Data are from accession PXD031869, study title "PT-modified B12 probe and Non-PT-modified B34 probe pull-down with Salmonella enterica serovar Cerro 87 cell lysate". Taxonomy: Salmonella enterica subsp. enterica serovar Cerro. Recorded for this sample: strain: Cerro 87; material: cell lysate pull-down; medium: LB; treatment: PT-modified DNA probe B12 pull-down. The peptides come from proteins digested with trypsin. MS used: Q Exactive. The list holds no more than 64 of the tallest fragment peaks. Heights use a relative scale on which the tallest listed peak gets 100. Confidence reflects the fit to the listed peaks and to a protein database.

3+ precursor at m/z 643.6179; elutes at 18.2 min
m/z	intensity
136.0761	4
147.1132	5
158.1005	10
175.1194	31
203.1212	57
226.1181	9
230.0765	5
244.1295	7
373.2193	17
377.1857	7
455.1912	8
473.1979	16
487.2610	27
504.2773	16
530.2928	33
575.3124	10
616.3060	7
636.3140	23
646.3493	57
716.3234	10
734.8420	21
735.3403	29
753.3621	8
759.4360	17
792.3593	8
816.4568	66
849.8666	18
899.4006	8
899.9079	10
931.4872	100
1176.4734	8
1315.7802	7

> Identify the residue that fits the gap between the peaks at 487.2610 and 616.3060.
Subtraction gives 129.0450, which matches the residue mass of glutamate (E) (129.0426).

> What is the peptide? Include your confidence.
MVDDLRDESDHENPTR (confidence 0.99)

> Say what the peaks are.
* 175.1194 = y1
* 373.2193 = y3
* 487.2610 = y4
* 616.3060 = y5
* 753.3621 = y6
* 377.1857 = y6²⁺
* 734.8420 = y12²⁺
* 792.3593 = y13²⁺
* 849.8666 = y14²⁺
* 899.4006 = y15²⁺
* 1176.4734 = b10
* 203.1212 = a2
* 735.3403 = y12²⁺+i
* 899.9079 = y15²⁺+i

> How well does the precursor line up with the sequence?
Error in ppm: -0.6 (calculated m/z 643.6183).

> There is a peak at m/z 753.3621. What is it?
m/z 753.3621 is assigned as y6, that is, the last 6 residues (HENPTR), charge 1+.

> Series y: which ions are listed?
y1, y3, y4, y5, y6, y12, y13, y14 and y15.

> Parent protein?
DNA topoisomerase 4 subunit A (parC, P26973, Salmonella typhimurium), residues 281 to 296; it is shared, with other genes numbering 2.